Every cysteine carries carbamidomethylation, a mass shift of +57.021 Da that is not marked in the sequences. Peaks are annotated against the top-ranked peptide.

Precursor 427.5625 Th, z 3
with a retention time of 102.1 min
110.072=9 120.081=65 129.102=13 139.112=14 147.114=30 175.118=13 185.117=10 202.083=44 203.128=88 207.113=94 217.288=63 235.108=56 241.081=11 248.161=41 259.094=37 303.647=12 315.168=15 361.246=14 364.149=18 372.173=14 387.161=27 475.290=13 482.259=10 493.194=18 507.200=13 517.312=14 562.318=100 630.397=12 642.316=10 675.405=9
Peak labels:
* 147.114 = y1
* 248.161 = y2
* 361.246 = y3
* 475.290 = y4
* 562.318 = y5
* 675.405 = y6
* 235.108 = b2
* 364.149 = b3
* 493.194 = b4
* 129.102 = y1-H2O
* 207.113 = a2
* 202.083 = int(SN)
* 241.081 = int(EE-H2O)
* 259.094 = int(EE)
* 315.168 = int(LSN)
* 120.081 = imm. F
Possible sequences:
* SFEELLSNLTK	99%
Formula: C57H93N13O20
Intensity explained: 65%
Source protein: UDP-N-acetylmuramate--L-alanine ligase (murC, Q8DSP4)
Position in protein: 439-449

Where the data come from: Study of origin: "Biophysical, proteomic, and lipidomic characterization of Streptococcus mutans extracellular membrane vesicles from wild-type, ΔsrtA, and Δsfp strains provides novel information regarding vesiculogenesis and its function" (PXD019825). Sample organism: Streptococcus mutans serotype C. Recorded for this sample: material: cytoplasmic membrane; medium: Terleckyj defined medium; genotype: srtA deletion. The sample was digested using trypsin. The spectra were recorded on Q Exactive HF.